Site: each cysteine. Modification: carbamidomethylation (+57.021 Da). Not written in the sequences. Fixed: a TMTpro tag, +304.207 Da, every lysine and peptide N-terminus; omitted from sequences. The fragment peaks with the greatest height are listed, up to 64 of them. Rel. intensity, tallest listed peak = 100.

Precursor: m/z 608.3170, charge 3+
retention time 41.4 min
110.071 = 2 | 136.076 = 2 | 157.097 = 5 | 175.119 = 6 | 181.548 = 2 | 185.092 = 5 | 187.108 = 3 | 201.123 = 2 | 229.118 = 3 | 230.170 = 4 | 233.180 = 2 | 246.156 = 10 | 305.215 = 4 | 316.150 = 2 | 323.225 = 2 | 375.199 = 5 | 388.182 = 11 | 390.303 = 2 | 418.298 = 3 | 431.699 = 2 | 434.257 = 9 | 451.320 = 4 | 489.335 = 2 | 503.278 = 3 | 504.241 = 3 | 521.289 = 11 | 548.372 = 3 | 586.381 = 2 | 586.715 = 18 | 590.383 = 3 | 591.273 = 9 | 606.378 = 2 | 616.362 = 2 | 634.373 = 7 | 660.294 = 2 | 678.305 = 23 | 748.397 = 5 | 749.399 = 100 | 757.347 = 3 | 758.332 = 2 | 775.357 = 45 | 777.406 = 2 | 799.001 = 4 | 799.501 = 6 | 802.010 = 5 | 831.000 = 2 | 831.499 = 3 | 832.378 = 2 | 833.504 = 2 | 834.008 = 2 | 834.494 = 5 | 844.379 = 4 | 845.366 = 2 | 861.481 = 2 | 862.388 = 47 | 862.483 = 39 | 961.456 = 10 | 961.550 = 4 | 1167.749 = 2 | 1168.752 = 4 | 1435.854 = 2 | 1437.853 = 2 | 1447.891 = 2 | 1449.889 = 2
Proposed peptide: ESLDLVSPSSEEAR
ID confidence: almost certain, 99%
Modifications: only the fixed ones
Calculated monoisotopic mass: 1821.9281 Da
Error: +0.6 ppm
Share of listed intensity explained: 80%
Protein match: 1-phosphatidylinositol 4,5-bisphosphate phosphodiesterase eta-2 (Plch2, A2AP18)
Organism: Mus musculus
Measured neutral mass: 1821.929 Da
Residues the ladder does not order: none
Peak identities: 175.119: y1, 246.156: y2, 375.199: y3, 504.241: y4, 591.273: y5, 678.305: y6, 775.357: y7, 388.182: y7(2+), 862.388: y8, 431.699: y8(2+), 961.456: y9, 434.257: b1, 521.289: b2, 634.373: b3, 749.399: b4, 862.483: b5, 961.550: b6, 660.294: y6-H2O, 757.347: y7-H2O, 758.332: y7-NH3, 844.379: y8-H2O, 845.366: y8-NH3, 503.278: b2-H2O, 616.362: b3-H2O, 606.378: a3, 834.494: a5, 157.097: SP-CO internal, 185.092: SP internal, 187.108: VS internal, 201.123: SL internal, 229.118: LD internal, 316.150: SLD internal, 305.215: cleaved tag

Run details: Organism of origin: Mus musculus. The proteins had been digested by trypsin. Data were collected with HCD fragmentation on Orbitrap Eclipse.